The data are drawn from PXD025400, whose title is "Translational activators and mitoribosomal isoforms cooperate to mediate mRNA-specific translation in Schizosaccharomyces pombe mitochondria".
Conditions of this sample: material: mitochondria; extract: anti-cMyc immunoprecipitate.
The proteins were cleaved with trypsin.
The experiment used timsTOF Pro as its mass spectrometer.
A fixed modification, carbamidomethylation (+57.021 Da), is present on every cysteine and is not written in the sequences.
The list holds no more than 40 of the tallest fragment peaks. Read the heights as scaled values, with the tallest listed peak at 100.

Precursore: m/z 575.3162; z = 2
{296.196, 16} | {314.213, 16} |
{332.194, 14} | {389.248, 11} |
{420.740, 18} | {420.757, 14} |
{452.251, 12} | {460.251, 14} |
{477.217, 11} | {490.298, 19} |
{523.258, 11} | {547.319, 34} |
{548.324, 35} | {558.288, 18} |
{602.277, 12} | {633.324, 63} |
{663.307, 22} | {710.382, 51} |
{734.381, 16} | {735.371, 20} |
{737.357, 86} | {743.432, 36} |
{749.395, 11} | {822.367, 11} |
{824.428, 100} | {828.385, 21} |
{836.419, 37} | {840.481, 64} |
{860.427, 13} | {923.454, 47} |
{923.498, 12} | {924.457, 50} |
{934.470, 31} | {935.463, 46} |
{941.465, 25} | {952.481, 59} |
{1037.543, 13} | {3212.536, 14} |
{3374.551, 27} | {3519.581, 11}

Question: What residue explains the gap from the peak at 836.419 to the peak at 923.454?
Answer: The gap equals 87.035 and corresponds to serine (S), which has a residue mass of 87.032.

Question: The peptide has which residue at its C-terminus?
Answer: Residue: lysine (K).

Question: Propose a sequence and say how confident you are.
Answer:
#1 LLSVYNQANK 99%

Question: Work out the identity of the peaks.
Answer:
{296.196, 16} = b3-H2O | {314.213, 16} = b3 |
{332.194, 14} = y3 | {389.248, 11} = ? |
{420.740, 18} = ? | {420.757, 14} = ? |
{452.251, 12} = ? | {460.251, 14} = y4 |
{477.217, 11} = ? | {490.298, 19} = ? |
{523.258, 11} = ? | {547.319, 34} = ? |
{548.324, 35} = ? | {558.288, 18} = ? |
{602.277, 12} = ? | {633.324, 63} = ? |
{663.307, 22} = ? | {710.382, 51} = ? |
{734.381, 16} = ? | {735.371, 20} = ? |
{737.357, 86} = y6 | {743.432, 36} = ? |
{749.395, 11} = ? | {822.367, 11} = ? |
{824.428, 100} = ? | {828.385, 21} = ? |
{836.419, 37} = y7 | {840.481, 64} = ? |
{860.427, 13} = ? | {923.454, 47} = y8 |
{923.498, 12} = ? | {924.457, 50} = y8 isotope |
{934.470, 31} = ? | {935.463, 46} = ? |
{941.465, 25} = ? | {952.481, 59} = ? |
{1037.543, 13} = ? | {3212.536, 14} = ? |
{3374.551, 27} = ? | {3519.581, 11} = ?

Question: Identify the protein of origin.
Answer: Dynamin-related protein dnm1 (dnm1, Q09748), residues 766 to 775.

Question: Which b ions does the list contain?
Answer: b3.